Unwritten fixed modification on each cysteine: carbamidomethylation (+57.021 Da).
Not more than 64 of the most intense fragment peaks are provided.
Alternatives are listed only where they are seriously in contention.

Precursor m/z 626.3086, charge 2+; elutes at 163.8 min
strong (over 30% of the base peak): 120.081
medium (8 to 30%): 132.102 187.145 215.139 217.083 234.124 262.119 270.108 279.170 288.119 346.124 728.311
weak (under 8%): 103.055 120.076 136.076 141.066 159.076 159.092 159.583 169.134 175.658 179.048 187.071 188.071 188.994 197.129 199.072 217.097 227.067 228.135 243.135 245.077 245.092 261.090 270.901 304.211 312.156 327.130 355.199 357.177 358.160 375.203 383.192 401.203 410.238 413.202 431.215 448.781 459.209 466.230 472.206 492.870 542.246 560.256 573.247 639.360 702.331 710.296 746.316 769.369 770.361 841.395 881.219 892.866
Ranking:
1. ADTLTDEINFL	confident, 99%
Mods: none
Cleavages seen: 6 of 10
Order not fixed by the main ion series: A1-D2, T5-E7, I8-N9
Assigned peaks:
* 120.081 = imm(F)
* 132.102 = y1
* 159.076 = a2
* 187.071 = b2
* 187.145 = TL-CO internal
* 197.129 = TL-H2O internal
* 199.072 = DT-H2O internal
* 215.139 = TL internal
* 217.083 = DT internal
* 227.067 = DE-H2O internal
* 228.135 = IN internal
* 234.124 = NF-CO internal
* 243.135 = EI internal
* 245.077 = DE internal
* 262.119 = NF internal
* 270.108 = b3-H2O
* 279.170 = y2
* 288.119 = b3
* 346.124 = TDE internal
* 357.177 = EIN internal
* 358.160 = DEI internal
* 375.203 = y3-H2O
* 383.192 = b4-H2O
* 401.203 = b4
* 431.215 = DTLT internal
* 459.209 = LTDE internal
* 472.206 = DEIN internal
* 728.311 = b7-H2O
* 746.316 = b7
* 841.395 = b8-H2O

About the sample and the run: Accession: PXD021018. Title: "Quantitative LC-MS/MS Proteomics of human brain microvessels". Sample organism: Homo sapiens. Sample details: material: brain microvessels; extract: tryptic peptides (FASP). Digested with trypsin. Peptides were fragmented with HCD and the spectra were recorded on Q Exactive HF.